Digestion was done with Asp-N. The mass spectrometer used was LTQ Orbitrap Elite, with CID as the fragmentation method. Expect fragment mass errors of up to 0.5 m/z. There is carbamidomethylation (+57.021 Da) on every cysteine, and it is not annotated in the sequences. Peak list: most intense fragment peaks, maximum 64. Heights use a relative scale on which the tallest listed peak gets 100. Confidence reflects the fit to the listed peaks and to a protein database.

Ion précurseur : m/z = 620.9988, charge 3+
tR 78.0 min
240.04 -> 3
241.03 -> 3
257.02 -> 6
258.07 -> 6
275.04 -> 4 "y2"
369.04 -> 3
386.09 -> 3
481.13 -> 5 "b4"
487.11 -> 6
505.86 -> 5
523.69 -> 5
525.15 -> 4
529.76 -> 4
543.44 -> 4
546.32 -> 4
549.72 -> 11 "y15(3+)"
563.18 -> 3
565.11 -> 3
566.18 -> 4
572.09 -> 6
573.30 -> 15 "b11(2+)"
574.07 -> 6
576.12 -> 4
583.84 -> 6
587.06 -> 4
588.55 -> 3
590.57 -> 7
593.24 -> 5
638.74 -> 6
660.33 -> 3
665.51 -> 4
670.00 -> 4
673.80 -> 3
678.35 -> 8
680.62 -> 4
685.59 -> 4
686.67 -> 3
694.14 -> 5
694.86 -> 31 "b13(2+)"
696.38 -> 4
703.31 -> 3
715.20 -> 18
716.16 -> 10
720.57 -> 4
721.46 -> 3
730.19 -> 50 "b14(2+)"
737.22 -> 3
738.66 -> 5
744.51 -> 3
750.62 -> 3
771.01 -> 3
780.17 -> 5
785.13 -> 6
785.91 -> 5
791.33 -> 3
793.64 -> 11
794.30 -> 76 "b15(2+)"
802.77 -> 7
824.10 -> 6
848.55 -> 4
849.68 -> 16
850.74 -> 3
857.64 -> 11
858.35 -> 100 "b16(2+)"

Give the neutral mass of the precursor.
1859.975 Da, where the mass equals 3 times (m/z − 1.00728).

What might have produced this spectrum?
DVEHPAGKVLVELAQQQ
Confidence: 99%

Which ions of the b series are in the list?
b4, b11, b13, b14, b15 and b16.

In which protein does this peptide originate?
T-complex protein 1 subunit alpha (cct1, O94501), residues 71 to 87.